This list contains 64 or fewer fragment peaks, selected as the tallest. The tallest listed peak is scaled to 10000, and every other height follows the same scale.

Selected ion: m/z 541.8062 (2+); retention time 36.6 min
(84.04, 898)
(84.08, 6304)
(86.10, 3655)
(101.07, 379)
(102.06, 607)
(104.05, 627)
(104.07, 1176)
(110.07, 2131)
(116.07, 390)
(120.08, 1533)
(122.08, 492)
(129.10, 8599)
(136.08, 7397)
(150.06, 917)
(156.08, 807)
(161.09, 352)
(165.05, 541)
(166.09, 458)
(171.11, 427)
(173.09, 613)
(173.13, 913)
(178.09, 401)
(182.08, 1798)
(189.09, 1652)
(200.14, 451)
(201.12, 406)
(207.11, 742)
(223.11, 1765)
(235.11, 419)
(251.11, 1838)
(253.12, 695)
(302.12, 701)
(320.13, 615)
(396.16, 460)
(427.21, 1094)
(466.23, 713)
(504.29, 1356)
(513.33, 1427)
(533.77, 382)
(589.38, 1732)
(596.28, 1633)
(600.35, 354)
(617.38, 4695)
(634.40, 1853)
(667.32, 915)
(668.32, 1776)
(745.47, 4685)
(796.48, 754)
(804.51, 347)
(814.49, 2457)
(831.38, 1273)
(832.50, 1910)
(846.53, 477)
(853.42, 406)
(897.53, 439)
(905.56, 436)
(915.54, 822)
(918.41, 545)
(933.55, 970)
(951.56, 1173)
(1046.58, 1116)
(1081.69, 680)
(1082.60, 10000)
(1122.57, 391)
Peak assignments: y1+ +M = 150.06, y2+ +T = 251.11, y4+ +KS = 466.23, b4+ = 504.29, b5+ +I = 617.38, b6+ +K = 745.47, b7+ +S = 832.50, b8+ +T = 933.55, y3-H2O+ = 320.13, b5-NH3+ = 600.35, b7-H2O+ = 814.49, b8-H2O+ = 915.54, a5+ = 589.38, a7+ = 804.51, a8+ = 905.56, precursor+ = 1082.60, imm(K-NH3) = 84.08, imm(L/I) = 86.10, imm(M) = 104.05, imm(Y) = 136.08
Candidates:
* RALYIKSTM 99%
Explained intensity: 53% | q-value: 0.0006 | Neutral mass: 1081.598 Da | Residues the ladder does not order: R1-Y4

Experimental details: The study covers Homo sapiens and Human immunodeficiency virus 1. The study examines how HLA-C*12:02-restricted CD8+ T cells select an HIV-1 Pol escape mutant (PolV472A) and how KIR2DL2+ NK cells recognise cells infected with it. HLA class I immunopeptidomes were profiled from CD4.221-C*12:02 cells infected with wild-type NL4-3 or the PolV472A mutant virus, each sample split into odd and even HPLC fraction pools. Recorded for this sample: strain: CD4.221-C*12:02; material: B lymphoblastoid cells; treatment: HIV-1 NL4-3 PolV472A infection; genotype: virus Pol V472A mutant; time: 3 days post infection; extract: HLA class I peptides (W6/32 immunoprecipitation); fraction: odd fraction pool. A protease was not used on the sample before the peptides were measured. Spectra were acquired on Q Exactive HF.